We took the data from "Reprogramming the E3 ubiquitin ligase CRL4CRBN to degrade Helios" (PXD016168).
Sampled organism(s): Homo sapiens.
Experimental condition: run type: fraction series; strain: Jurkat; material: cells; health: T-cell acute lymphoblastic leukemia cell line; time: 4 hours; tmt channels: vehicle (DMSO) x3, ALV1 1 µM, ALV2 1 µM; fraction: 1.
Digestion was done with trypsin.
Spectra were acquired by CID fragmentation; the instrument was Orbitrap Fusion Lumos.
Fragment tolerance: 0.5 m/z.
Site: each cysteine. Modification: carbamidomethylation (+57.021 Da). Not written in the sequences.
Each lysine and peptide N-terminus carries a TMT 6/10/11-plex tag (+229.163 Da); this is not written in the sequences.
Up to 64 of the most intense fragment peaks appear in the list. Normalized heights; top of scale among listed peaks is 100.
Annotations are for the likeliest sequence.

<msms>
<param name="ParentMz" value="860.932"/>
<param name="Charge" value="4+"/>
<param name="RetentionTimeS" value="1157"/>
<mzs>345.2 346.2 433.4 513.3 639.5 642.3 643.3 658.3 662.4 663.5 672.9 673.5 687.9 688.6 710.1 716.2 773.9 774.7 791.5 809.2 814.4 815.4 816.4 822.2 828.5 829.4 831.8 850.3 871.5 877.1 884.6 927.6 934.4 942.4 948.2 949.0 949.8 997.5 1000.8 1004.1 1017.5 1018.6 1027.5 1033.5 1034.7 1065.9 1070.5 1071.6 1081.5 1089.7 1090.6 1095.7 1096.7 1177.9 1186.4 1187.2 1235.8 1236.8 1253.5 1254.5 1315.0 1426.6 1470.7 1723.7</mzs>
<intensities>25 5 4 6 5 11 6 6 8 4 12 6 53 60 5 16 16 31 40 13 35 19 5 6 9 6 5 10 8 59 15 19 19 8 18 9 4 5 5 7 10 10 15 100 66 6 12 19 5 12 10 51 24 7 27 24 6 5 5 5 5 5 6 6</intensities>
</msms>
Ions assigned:
- y(8)^2+, 687.9
- y(5), 791.5
- b(6), 814.4
- y(17)^2+, 1186.4
- b(1), 345.2
- b(6) isotope, 815.4
- b(16)^2+, 948.2
- y(10)^2+, 773.9
- b(21)^3+, 884.6
- y(14)^3+, 672.9
- b(9), 1070.5
- b(4), 642.3
- y(7), 1017.5
- y(13)-H2O^2+, 949.0
- y(4), 662.4
- b(8), 942.4
- b(7), 871.5
- b(3), 513.3
- b(4) isotope, 643.3
- y(11)^2+, 831.8
- y(4) isotope, 663.5
- y(2), 433.4
Top hit: DPAEGDGAQPEETPRDGDKPEETQGK
Conf.: 99%
Modified residues: only the fixed ones
Chemical formula: C135[13C]12H233N36[15N]3O55
Backbone bonds with an ion: 15 of 25
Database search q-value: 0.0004
Protein match: Neutral alpha-glucosidase AB (GANAB, Q14697)
Organism: Homo sapiens
Neutral mass: 3439.699 Da